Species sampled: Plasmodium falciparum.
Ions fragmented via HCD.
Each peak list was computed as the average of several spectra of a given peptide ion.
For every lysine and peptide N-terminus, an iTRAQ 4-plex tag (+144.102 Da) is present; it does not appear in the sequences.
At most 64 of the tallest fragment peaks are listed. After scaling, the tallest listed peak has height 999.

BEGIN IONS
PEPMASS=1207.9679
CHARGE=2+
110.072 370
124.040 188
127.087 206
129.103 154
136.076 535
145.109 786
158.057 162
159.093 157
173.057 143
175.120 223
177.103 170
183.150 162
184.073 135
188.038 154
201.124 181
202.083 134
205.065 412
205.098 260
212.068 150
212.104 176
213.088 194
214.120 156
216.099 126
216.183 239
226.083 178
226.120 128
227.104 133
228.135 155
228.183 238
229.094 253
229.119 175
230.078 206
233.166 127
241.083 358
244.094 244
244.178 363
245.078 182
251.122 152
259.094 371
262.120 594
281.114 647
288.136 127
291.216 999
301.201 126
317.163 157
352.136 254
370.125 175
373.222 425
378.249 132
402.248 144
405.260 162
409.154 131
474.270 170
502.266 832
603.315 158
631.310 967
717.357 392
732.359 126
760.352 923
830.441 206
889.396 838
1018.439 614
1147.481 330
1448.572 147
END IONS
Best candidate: VEEEEEEEEDGFM(+15.99)GFGMFD 65% or VEEEEEEEEDGFMGFGM(+15.99)FD 35%
The site of the modification is ambiguous.
Peaks accounted for (best match): [(145.109, "intact tag"), (216.183, "a1"), (244.178, "b1"), (262.120, "int GFG"), (281.114, "y2"), (352.136, "int GFM(+15.99)"), (373.222, "b2"), (409.154, "int GFM(+15.99)G"), (474.270, "a3"), (502.266, "b3"), (603.315, "a4"), (631.310, "b4"), (732.359, "a5"), (760.352, "b5"), (889.396, "b6"), (1018.439, "b7"), (1147.481, "b8"), (1448.572, "b11")]